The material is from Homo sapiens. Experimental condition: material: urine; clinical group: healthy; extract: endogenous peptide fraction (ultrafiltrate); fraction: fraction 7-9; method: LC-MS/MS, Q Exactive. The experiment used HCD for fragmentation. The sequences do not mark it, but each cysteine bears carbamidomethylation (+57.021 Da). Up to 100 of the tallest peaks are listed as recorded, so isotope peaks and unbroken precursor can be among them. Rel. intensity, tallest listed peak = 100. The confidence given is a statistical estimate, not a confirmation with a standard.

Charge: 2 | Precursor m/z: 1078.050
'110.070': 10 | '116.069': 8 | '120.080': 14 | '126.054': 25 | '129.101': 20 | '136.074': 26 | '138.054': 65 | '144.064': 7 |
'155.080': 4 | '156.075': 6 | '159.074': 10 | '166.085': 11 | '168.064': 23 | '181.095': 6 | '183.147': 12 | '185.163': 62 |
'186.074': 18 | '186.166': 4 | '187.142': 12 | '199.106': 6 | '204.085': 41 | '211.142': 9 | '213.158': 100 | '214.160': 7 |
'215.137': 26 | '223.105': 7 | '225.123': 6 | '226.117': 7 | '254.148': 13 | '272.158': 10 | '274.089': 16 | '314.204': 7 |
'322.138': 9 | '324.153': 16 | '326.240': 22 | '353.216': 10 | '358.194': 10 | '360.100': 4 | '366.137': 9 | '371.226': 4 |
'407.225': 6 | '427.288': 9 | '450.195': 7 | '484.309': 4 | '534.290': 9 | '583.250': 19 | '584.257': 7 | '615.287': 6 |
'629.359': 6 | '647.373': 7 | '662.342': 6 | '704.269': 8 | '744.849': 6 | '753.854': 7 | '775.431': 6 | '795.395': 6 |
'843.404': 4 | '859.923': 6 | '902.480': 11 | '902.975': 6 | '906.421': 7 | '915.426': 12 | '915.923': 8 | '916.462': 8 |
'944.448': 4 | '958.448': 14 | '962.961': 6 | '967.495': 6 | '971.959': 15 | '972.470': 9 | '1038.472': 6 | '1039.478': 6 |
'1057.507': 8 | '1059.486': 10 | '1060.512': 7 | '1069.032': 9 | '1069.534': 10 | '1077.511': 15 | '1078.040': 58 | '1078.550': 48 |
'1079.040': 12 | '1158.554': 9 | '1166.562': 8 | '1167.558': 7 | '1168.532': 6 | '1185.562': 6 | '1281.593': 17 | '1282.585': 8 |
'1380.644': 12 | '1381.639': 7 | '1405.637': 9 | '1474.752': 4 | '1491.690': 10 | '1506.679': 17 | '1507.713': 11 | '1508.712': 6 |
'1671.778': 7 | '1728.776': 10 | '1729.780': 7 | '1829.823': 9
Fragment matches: 166.085 y1 +F | 223.105 y2 +G | 324.153 y3 +T | 1038.472 y9 | 1166.562 y10 +K | 1281.593 y11 +D | 1380.644 y12 +V | 1671.778 y14 +YQ | 1728.776 y15 +G | 1829.823 y16 +T | 915.426 y16^2+ | 971.959 y17^2+ +L | 213.158 b2 +LV | 326.240 b3 +L | 427.288 b4 +T | 484.309 b5 +G | 647.373 b6 +Y | 775.431 b7 +Q | 1474.752 b13 | 795.395 b14^2+ +D | 859.923 b15^2+ +E | 916.462 b16^2+ +L | 906.421 y8-18 | 1491.690 y13-17 | 962.961 y17-18^2+ | 629.359 b6-18 | 185.163 a2 | 1069.032 parent-18^2+ | 1078.040 parent^2+ | 159.074 int(TG) | 187.142 int(LT-28) | 215.137 int(LT) | 254.148 int(LTG-18) | 272.158 int(LTG) | 314.204 int(VLT) | 322.138 int(TGY) | 360.100 int(DDE) | 371.226 int(VLTG) | 450.195 int(TGYQ) | 120.080 imm. F | 136.074 imm. Y | 186.166 a2 M+1 | 214.160 b2 M+1 | 915.923 y16^2+ M+1 | 1039.478 y9 M+1 | 1069.534 parent-18^2+ M+1 | 1078.550 parent^2+ M+1 | 1167.558 y10 M+1 | 1282.585 y11 M+1 | 1381.639 y12 M+1 | 1729.780 y15 M+1
Possible peptides:
  LVLTGYQVDKNKDDELTGF [almost certain]
PTMs: none; Elemental formula: C96H151N23O33; Bonds covered: 15 of 18